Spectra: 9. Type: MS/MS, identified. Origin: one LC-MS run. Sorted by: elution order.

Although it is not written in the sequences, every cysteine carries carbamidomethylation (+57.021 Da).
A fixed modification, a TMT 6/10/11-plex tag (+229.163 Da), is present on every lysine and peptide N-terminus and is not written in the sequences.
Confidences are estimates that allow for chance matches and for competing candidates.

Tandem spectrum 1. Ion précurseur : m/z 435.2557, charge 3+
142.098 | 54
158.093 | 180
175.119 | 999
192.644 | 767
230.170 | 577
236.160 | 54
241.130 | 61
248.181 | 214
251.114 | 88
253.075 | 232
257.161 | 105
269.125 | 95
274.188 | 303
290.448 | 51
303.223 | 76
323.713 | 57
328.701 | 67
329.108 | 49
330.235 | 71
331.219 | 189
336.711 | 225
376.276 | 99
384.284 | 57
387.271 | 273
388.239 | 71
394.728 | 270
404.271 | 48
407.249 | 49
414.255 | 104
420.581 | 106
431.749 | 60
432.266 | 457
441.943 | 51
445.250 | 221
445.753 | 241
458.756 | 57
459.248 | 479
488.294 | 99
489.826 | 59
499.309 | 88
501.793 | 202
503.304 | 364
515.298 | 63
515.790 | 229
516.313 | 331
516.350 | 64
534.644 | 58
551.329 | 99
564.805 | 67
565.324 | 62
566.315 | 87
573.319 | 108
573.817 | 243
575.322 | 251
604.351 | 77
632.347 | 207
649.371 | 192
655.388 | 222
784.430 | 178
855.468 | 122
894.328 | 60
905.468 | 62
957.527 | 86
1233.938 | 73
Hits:
1. TTAEREIVR [99%]
Calculated monoisotopic mass: 1302.7459 Da | Mass error: -0.4 ppm | Backbone bonds with an ion: 8 of 8 | Observed mass: 1302.745 Da
Ion assignments: 158.09 is y(1)-NH3, 175.12 is y(1), 230.17 is whole tag, 257.16 is y(2)-NH3, 274.19 is y(2), 303.22 is a(1), 331.22 is b(1), 336.71 is y(5)²⁺, 387.27 is y(3), 394.73 is b(5)²⁺, 404.27 is a(2), 414.26 is b(2)-H2O, 432.27 is b(2), 459.25 is b(6)²⁺, 503.30 is b(3), 515.79 is b(7)²⁺, 516.31 is y(4), 565.32 is b(8)²⁺, 604.35 is a(4), 632.35 is b(4), 655.39 is y(5)-NH3, 784.43 is y(6)-NH3, 855.47 is y(7)-NH3

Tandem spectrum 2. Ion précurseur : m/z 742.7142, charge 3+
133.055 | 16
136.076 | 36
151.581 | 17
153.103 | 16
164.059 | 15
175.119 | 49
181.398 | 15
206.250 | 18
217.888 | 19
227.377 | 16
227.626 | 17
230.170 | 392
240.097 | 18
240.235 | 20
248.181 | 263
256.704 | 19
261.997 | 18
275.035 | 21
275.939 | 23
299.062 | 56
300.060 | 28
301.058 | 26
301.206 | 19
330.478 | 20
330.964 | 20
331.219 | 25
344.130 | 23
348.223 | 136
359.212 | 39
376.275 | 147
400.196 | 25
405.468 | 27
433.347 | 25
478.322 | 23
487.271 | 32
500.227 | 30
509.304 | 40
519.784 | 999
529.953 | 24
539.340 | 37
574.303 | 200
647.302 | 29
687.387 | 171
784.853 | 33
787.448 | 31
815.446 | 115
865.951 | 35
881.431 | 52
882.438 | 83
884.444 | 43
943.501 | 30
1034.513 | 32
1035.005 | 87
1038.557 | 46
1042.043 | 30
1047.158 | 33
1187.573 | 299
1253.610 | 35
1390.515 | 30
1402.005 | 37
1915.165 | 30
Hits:
1. ESQLQQEDPMDRYK picked at isotope +1 [99%]
Calculated monoisotopic mass: 2224.1200 Da | Backbone bonds with an ion: 9 of 13 | From protein: Rab GTPase-activating protein 1-like (RABGAP1L, Q5R372) | Observed mass: 2225.121 Da (M+1 peak)
Ion assignments: 136.08 is imm(Y), 230.17 is whole tag, 331.22 is a(1), 348.22 is y(3)²⁺, 359.21 is b(1), 376.28 is y(1), 500.23 is internal-PMDR, 519.78 is y(6)²⁺, 539.34 is y(2), 574.30 is b(3), 687.39 is b(4), 787.45 is a(5), 815.45 is b(5), 943.50 is b(6), 1038.56 is y(6), 1187.57 is b(8)

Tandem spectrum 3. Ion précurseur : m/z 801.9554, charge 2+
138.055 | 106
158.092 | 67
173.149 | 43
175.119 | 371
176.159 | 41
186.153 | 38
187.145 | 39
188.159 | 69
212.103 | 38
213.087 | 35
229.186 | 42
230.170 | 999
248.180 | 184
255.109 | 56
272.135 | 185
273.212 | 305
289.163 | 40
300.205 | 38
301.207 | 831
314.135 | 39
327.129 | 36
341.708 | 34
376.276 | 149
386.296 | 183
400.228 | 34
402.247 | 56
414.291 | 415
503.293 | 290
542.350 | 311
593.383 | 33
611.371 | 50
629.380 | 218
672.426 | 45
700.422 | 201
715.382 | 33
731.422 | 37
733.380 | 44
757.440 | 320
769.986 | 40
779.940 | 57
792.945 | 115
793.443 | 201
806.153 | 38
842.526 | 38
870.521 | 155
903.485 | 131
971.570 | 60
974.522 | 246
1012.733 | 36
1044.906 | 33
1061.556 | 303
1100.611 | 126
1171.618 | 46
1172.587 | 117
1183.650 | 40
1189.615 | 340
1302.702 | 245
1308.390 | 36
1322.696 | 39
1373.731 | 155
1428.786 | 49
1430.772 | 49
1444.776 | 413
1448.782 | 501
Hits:
1. AIQSAGLTETLNR [99%]
Calculated monoisotopic mass: 1601.8940 Da | Mass error: +1.4 ppm | Backbone bonds with an ion: 12 of 12 | From protein: Transforming growth factor-beta-induced protein ig-h3 (TGFBI, Q15582) | Observed mass: 1601.896 Da
Ion assignments: 158.09 is y(1)-NH3, 175.12 is y(1), 230.17 is whole tag, 272.14 is y(2)-NH3, 273.21 is a(1), 289.16 is y(2), 301.21 is b(1), 386.30 is a(2), 402.25 is y(3), 414.29 is b(2), 503.29 is y(4), 542.35 is b(3), 611.37 is b(4)-H2O, 629.38 is b(4), 672.43 is a(5), 700.42 is b(5), 733.38 is y(6), 757.44 is b(6), 792.95 is prec-H2O²⁺, 793.44 is prec-NH3²⁺, 842.53 is a(7), 870.52 is b(7), 903.49 is y(8), 971.57 is b(8), 974.52 is y(9), 1061.56 is y(10), 1100.61 is b(9), 1171.62 is y(11)-H2O, 1172.59 is y(11)-NH3, 1183.65 is b(10)-H2O, 1189.62 is y(11), 1302.70 is y(12), 1428.79 is b(12)

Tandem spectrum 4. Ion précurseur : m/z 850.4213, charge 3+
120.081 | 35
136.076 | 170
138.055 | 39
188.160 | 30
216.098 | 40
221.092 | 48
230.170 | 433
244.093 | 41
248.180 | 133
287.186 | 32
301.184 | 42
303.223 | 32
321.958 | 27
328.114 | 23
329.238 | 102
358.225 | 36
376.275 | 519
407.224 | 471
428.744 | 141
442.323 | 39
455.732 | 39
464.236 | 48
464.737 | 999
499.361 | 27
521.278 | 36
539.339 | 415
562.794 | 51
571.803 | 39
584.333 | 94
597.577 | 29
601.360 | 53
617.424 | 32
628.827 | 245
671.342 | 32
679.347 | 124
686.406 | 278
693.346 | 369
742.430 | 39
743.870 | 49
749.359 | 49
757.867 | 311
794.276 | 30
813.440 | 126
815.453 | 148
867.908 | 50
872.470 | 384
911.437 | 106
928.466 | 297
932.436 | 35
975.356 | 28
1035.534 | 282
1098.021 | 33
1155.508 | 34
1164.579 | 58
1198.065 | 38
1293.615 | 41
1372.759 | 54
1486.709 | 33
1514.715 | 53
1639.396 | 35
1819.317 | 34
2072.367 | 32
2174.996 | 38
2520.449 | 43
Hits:
1. TRNPDDITNEEYGEFYK [99%]
Calculated monoisotopic mass: 2548.2487 Da | Mass error: -2.6 ppm | Backbone bonds with an ion: 13 of 16 | From protein: Heat shock protein HSP 90-alpha (HSP90AA1, P07900) | Observed mass: 2548.242 Da
Ion assignments: 120.08 is imm(F), 136.08 is imm(Y), 216.10 is internal-TN, 221.09 is internal-YG, 230.17 is whole tag, 244.09 is internal-NE, 301.18 is b(3)²⁺, 303.22 is a(1), 328.11 is internal-PDD, 376.28 is y(1), 407.22 is b(5)²⁺, 455.73 is b(6)-H2O²⁺, 464.74 is b(6)²⁺, 521.28 is b(7)²⁺, 539.34 is y(2), 562.79 is b(8)-H2O²⁺, 571.80 is b(8)²⁺, 584.33 is b(3)-NH3, 601.36 is b(3), 628.83 is b(9)²⁺, 686.41 is y(3), 693.35 is b(10)²⁺, 749.36 is b(11)-NH3²⁺, 757.87 is b(11)²⁺, 813.44 is b(5), 815.45 is y(4), 867.91 is b(13)²⁺, 872.47 is y(5), 911.44 is b(6)-NH3, 928.47 is b(6), 932.44 is b(14)²⁺, 1035.53 is y(6), 1164.58 is y(7), 1293.62 is y(8), 1514.72 is b(11)

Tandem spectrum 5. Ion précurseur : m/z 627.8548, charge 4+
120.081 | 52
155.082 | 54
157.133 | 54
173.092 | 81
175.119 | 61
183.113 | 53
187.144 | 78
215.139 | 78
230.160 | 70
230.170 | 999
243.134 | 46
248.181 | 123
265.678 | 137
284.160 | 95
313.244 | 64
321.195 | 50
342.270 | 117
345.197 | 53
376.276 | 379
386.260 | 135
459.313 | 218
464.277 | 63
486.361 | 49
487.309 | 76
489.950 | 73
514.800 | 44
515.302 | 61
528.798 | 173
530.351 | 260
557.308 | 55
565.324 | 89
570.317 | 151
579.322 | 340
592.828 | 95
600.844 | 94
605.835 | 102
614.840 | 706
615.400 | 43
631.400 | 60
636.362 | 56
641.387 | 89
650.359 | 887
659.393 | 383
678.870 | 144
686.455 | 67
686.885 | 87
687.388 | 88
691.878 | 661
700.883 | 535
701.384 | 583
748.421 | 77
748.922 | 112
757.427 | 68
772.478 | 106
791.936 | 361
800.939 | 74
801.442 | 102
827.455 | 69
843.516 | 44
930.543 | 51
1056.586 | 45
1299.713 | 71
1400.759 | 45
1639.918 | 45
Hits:
1. DRLLAEETAATISAIEAM[Oxidation]K picked at isotope +1 [90%]
Calculated monoisotopic mass: 2506.3718 Da | Backbone bonds with an ion: 10 of 18 | From protein: Myosin phosphatase Rho-interacting protein (MPRIP, Q6WCQ1) | Observed mass: 2507.390 Da (M+1 peak)
Ion assignments: 155.08 is internal-TA-H2O, 173.09 is internal-TA, 187.14 is internal-TI-CO, 215.14 is internal-TI, 230.17 is whole tag, 243.13 is internal-IE, 345.20 is b(1), 376.28 is y(1), 459.31 is y(2)-CH4SO, 464.28 is b(6)²⁺, 528.80 is b(7)²⁺, 530.35 is y(3)-CH4SO, 570.32 is b(8)-H2O²⁺, 579.32 is b(8)²⁺, 605.84 is b(9)-H2O²⁺, 614.84 is b(9)²⁺, 650.36 is b(10)²⁺, 659.39 is y(4)-CH4SO, 691.88 is b(11)-H2O²⁺, 700.88 is b(11)²⁺, 701.38 is b(11)²⁺ isotope, 748.42 is b(12)-H2O²⁺, 748.92 is b(12)-H2O²⁺ isotope, 757.43 is b(12)²⁺, 772.48 is y(5)-CH4SO, 791.94 is b(13)-H2O²⁺, 800.94 is b(13)²⁺, 801.44 is b(13)²⁺ isotope, 827.46 is b(14)-H2O²⁺, 843.52 is y(6)-CH4SO, 930.54 is y(7)-CH4SO, 1056.59 is b(7), 1299.71 is b(10), 1400.76 is b(11)

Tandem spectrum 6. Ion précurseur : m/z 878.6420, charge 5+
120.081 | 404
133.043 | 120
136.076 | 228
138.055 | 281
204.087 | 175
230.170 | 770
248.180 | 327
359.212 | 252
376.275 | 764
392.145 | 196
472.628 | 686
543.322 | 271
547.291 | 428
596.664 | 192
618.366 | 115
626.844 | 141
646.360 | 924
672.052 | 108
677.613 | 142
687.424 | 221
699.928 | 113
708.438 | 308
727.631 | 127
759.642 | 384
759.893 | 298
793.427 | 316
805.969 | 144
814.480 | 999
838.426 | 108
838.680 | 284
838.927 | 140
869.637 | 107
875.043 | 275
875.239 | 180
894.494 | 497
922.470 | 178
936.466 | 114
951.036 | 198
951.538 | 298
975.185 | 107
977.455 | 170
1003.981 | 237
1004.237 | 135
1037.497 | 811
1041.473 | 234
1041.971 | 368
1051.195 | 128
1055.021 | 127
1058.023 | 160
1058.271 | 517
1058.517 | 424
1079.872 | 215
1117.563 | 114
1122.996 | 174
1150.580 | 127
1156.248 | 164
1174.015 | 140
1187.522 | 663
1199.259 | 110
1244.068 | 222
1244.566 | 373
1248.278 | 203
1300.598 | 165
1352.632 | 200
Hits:
1. ESTVFEDLSDEAERDEYELLCPDNTRKPVDK picked at isotope +2 [99%]
Calculated monoisotopic mass: 4386.1782 Da | Backbone bonds with an ion: 17 of 30 | From protein: Lactotransferrin (LTF, P02788) | Observed mass: 4388.174 Da (M+2 peak)
Ion assignments: 120.08 is imm(F), 133.04 is imm(C(cam)), 136.08 is imm(Y), 230.17 is whole tag, 359.21 is b(1), 376.28 is y(1), 392.15 is internal-FED, 472.63 is y(8)³⁺, 543.32 is y(10)³⁺, 547.29 is b(3), 596.66 is y(11)³⁺, 618.37 is a(4), 646.36 is b(4), 672.05 is y(13)³⁺, 687.42 is y(4), 699.93 is y(8)-NH3²⁺, 708.44 is y(8)²⁺, 793.43 is b(5), 805.97 is y(10)-NH3²⁺, 814.48 is y(10)²⁺, 894.49 is y(11)²⁺, 922.47 is b(6), 951.04 is y(12)²⁺, 951.54 is y(12)²⁺ isotope, 1037.50 is b(7), 1041.47 is b(16)²⁺, 1041.97 is b(16)²⁺ isotope, 1079.87 is y(23)³⁺, 1117.56 is y(24)³⁺, 1123.00 is b(17)²⁺, 1150.58 is b(8), 1187.52 is b(18)²⁺, 1244.07 is b(19)²⁺, 1244.57 is b(19)²⁺ isotope, 1300.60 is b(20)²⁺, 1352.63 is b(10)

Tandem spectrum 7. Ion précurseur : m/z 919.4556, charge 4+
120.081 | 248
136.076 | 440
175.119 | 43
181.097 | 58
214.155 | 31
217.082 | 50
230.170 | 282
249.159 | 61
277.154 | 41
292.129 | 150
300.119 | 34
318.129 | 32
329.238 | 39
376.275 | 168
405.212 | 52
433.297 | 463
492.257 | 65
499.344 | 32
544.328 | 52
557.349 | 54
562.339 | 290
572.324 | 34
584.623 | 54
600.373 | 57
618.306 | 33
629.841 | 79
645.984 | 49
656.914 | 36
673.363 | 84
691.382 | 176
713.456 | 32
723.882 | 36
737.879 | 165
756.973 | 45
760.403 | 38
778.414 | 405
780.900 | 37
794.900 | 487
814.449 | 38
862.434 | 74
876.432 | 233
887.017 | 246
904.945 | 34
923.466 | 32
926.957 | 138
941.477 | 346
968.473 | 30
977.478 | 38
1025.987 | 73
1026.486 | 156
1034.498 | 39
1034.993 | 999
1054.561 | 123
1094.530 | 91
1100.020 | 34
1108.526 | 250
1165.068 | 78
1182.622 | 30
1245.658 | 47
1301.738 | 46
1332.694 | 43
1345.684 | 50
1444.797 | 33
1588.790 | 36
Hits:
1. GLVLRNESCSENYTTDFIYQLYSEEGK picked at isotope +1 [98%]
Calculated monoisotopic mass: 3672.8023 Da | Backbone bonds with an ion: 19 of 26 | From protein: ATP-dependent 6-phosphofructokinase, platelet type (PFKP, Q01813) | Observed mass: 3673.793 Da (M+1 peak)
Ion assignments: 120.08 is imm(F), 136.08 is imm(Y), 217.08 is internal-ES, 230.17 is whole tag, 249.16 is internal-IY-CO, 277.15 is internal-IY, 292.13 is internal-YQ, 300.12 is internal-TTD-H2O, 318.13 is internal-TTD, 376.28 is y(1), 405.21 is internal-IYQ, 433.30 is y(2), 499.34 is b(3), 544.33 is y(3)-H2O, 562.34 is y(3), 629.84 is b(9)²⁺, 673.36 is b(10)²⁺, 691.38 is y(4), 737.88 is b(11)²⁺, 760.40 is y(5)-H2O, 778.41 is y(5), 794.90 is b(12)²⁺, 876.43 is b(13)²⁺, 923.47 is y(6)-H2O, 926.96 is b(14)²⁺, 941.48 is y(6), 968.47 is b(15)-H2O²⁺, 977.48 is b(15)²⁺, 1025.99 is b(16)-H2O²⁺, 1026.49 is b(16)-NH3²⁺, 1034.99 is b(16)²⁺, 1054.56 is y(7), 1100.02 is b(17)-NH3²⁺, 1108.53 is b(17)²⁺, 1165.07 is b(18)²⁺, 1182.62 is y(8), 1588.79 is b(12)

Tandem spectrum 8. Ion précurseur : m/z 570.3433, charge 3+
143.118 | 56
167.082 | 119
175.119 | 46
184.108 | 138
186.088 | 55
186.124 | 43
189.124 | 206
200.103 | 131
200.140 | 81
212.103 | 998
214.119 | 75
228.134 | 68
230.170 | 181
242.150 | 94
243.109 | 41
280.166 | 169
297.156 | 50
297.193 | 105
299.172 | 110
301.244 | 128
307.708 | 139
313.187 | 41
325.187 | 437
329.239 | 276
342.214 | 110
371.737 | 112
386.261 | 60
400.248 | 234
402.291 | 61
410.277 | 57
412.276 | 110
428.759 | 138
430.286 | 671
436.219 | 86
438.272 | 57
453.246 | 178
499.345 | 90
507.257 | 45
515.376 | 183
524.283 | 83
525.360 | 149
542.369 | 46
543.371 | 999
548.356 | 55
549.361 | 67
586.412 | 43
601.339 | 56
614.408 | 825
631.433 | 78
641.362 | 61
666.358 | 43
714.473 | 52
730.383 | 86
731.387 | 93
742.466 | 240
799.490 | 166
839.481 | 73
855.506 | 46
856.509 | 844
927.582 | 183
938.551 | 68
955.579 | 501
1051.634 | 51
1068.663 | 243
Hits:
1. VTIAQGGVLPNIQAV [99%]
Calculated monoisotopic mass: 1708.0086 Da | Mass error: -0.3 ppm | Backbone bonds with an ion: 10 of 14 | Observed mass: 1708.008 Da
Ion assignments: 184.11 is internal-PN-CO, 186.09 is internal-QG, 189.12 is y(2), 200.10 is internal-AQ, 200.14 is internal-NI-CO, 212.10 is internal-PN, 214.12 is internal-GGV, 228.13 is internal-NI, 230.17 is whole tag, 242.15 is internal-IQ, 243.11 is internal-QGG, 299.17 is y(3)-H2O, 301.24 is a(1), 313.19 is internal-IAQ, 325.19 is internal-LPN, 329.24 is b(1), 402.29 is a(2), 412.28 is b(2)-H2O, 430.29 is b(2), 438.27 is internal-LPNI, 453.25 is internal-PNIQ, 515.38 is a(3), 524.28 is internal-PNIQA, 525.36 is b(3)-H2O, 543.37 is b(3), 586.41 is a(4), 614.41 is b(4), 641.36 is y(6), 714.47 is a(5), 742.47 is b(5), 799.49 is b(6), 839.48 is b(7)-NH3, 856.51 is b(7), 927.58 is a(8), 938.55 is b(8)-NH3, 955.58 is b(8), 1051.63 is b(9)-NH3, 1068.66 is b(9)

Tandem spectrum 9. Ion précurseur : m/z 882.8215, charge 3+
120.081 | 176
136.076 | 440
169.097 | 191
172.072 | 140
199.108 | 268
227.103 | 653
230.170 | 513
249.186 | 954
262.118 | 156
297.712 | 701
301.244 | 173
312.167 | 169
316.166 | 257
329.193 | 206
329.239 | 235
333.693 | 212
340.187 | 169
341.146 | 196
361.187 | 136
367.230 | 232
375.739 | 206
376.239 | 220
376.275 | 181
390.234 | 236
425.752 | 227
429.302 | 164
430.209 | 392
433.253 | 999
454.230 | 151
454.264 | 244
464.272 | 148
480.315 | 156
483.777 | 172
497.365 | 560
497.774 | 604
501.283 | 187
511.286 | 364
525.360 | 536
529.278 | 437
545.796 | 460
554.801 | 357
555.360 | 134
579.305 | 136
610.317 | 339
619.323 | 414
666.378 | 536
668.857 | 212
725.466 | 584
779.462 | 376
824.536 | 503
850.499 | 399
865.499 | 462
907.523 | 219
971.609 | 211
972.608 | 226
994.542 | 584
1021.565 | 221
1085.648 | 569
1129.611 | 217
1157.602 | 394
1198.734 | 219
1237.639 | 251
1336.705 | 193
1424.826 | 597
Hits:
1. HIADLAGNSEVILPVPAFNVINGG [90%]
Calculated monoisotopic mass: 2645.4380 Da | Mass error: +1.8 ppm | Backbone bonds with an ion: 10 of 23 | From protein: Alpha-enolase (ENO1, P06733) | Observed mass: 2645.443 Da
Ion assignments: 120.08 is imm(F), 230.17 is whole tag, 316.17 is internal-PAF, 333.69 is b(4)²⁺, 361.19 is internal-FNV, 367.23 is b(1), 390.23 is b(5)²⁺, 425.75 is b(6)²⁺, 430.21 is internal-PAFN, 454.26 is b(7)²⁺, 480.32 is b(2), 511.29 is b(8)²⁺, 529.28 is internal-PAFNV, 545.80 is b(9)-H2O²⁺, 554.80 is b(9)²⁺, 610.32 is b(10)-H2O²⁺, 619.32 is b(10)²⁺, 666.38 is b(4), 668.86 is b(11)²⁺, 779.46 is b(5), 850.50 is b(6), 907.52 is b(7), 1021.57 is b(8), 1237.64 is b(10), 1336.71 is b(11)

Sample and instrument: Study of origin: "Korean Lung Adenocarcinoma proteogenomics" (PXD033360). Sample species: Homo sapiens. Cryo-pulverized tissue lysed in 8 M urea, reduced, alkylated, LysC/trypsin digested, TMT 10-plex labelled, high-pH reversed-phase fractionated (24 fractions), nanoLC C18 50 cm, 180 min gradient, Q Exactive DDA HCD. Experimental condition: material: lung tissue; clinical group: never-smoker lung adenocarcinoma without EGFR or ALK alteration; extract: tryptic peptides, high-pH reversed-phase fraction, global proteome; fraction: 17. Enzymatic digestion was performed using trypsin. Setup: Q Exactive, HCD.